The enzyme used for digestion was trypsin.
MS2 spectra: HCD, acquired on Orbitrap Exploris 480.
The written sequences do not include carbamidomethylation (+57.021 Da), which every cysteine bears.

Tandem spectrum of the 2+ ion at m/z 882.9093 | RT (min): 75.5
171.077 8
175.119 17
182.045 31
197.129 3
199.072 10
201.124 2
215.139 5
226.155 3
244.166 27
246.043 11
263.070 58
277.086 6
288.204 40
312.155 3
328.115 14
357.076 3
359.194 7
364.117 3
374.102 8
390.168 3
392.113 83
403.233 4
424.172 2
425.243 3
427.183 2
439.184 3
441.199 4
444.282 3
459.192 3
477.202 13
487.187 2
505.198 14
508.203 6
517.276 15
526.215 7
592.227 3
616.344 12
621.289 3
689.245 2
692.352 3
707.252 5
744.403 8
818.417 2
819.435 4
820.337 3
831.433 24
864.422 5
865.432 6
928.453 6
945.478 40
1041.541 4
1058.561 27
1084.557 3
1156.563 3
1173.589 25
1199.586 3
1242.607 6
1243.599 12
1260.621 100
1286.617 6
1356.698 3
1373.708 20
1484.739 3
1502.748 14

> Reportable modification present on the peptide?
Yes, record oxidation on M2.

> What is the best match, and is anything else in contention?
DM(+15.99)EISDLNSQVNDLR
Reliability: 0.99

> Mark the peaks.
y1 at 175.119; b2-CH4SO at 199.072; IS internal at 201.124; b2 at 263.070; M(+15.99)E internal at 277.086; y2 at 288.204; b3-CH4SO at 328.115; a3 at 364.117; b3-H2O at 374.102; M(+15.99)EI internal at 390.168; b3 at 392.113; y3 at 403.233; b4-CH4SO at 441.199; a4 at 477.202; b4-H2O at 487.187; b4 at 505.198; y4 at 517.276; b5 at 592.227; y5 at 616.344; b6-H2O at 689.245; b6 at 707.252; y6 at 744.403; b7 at 820.337; y7 at 831.433; y8-NH3 at 928.453; y8 at 945.478; y9-NH3 at 1041.541; y9 at 1058.561; y10-NH3 at 1156.563; y10 at 1173.589; y11-H2O at 1242.607; y11-NH3 at 1243.599; y11 at 1260.621; y12 at 1373.708; y13-H2O at 1484.739; y13 at 1502.748

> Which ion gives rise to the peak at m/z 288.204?
The ion at m/z 288.204 is y2, corresponding to the last 2 residues (LR), charge 1+.

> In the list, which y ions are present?
y1, y2, y3, y4, y5, y6, y7, y8, y9, y10, y11, y12 and y13.